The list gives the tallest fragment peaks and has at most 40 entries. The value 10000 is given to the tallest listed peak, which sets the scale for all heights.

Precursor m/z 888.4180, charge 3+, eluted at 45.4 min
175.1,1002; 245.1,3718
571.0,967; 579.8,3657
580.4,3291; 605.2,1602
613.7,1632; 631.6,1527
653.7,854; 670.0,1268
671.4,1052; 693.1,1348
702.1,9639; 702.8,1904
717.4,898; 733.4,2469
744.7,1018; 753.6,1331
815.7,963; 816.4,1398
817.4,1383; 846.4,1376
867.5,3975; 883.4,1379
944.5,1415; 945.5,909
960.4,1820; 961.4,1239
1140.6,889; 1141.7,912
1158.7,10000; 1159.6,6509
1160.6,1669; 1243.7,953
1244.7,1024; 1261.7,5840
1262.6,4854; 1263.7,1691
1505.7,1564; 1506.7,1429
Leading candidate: FTLW[Dioxidation]HVQTTDPM[Oxidation]PTNIQSDIDR
Assignment confidence: 85%
Mods: dioxidation on W4 and oxidation on M12
Monoisotopic mass: 2662.2333 Da
Error: -0.4 ppm
Explained intensity: 77%
Cleavages seen: 12 of 21
Protein match: Extracellular solute-binding protein family 1 (Ccel_1133, B8HZZ0)
Position in protein: 58-79
Organism: Ruminiclostridium cellulolyticum
Residues whose order the peaks leave open: F1-W4, T8-D10, P13-T14, S18-D21
Explained peaks:
175.1 → y1
579.8 → y10++
580.4 → b4
605.2 → y5
631.6 → b10++
653.7 → y11++
693.1 → y12-H2O++
702.1 → y12++
717.4 → b5
733.4 → y6
744.7 → b12-H2O++
753.6 → b12++
816.4 → b6
846.4 → y7
944.5 → b7
945.5 → b7 isotope
960.4 → y8
961.4 → y8 isotope
1140.6 → y10-H2O
1141.7 → y10-NH3
1158.7 → y10
1159.6 → y10 isotope
1243.7 → b10-H2O
1244.7 → b10-NH3
1261.7 → b10
1262.6 → b10 isotope
1505.7 → b12
1506.7 → b12 isotope

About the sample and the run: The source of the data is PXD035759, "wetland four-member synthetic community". Experimental condition: organism: Ruminiclostridium cellulolyticum + Desulfovibrio vulgaris + Methanospirillum hungatei + Methanosaeta concilii; strain: H10 + Hildenborough + JF-1 + GP6; material: cells (quad-culture cell pellet); medium: modified VM medium with 10 g/L cellulose. Protease used: trypsin. Acquisition: HCD on LTQ Orbitrap Elite. Fragments were measured at unit resolution, so match them within 0.5 m/z.